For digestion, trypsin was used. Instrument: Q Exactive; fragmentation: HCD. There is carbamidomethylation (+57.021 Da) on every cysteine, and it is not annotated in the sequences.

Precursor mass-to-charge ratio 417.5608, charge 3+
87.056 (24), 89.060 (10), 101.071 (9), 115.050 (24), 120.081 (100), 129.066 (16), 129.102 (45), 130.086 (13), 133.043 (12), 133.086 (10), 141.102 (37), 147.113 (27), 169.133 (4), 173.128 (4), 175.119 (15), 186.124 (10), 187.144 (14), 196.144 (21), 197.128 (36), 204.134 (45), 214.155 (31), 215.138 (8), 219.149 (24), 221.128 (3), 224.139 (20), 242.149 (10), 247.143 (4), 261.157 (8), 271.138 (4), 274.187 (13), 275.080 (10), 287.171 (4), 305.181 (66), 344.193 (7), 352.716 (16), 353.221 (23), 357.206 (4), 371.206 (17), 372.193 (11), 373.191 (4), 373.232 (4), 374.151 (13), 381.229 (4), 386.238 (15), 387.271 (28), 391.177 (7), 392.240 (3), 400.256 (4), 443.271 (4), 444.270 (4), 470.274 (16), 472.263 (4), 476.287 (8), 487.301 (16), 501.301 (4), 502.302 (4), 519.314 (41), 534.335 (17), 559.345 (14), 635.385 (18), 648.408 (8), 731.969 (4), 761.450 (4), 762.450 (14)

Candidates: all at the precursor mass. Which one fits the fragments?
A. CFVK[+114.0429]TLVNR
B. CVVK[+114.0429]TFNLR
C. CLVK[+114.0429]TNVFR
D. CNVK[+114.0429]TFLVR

D, CNVK[+114.0429]TFLVR. Ion matches (b and y): 1 for A, 1 for B, 2 for C and 7 for D.

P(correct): 99%
Annotation:
m/z 87.056: imm. N
m/z 120.081: imm. F
m/z 133.043: a1
m/z 175.119: y1
m/z 274.187: y2
m/z 275.080: b2
m/z 374.151: b3
m/z 387.271: y3
m/z 534.335: y4
m/z 635.385: y5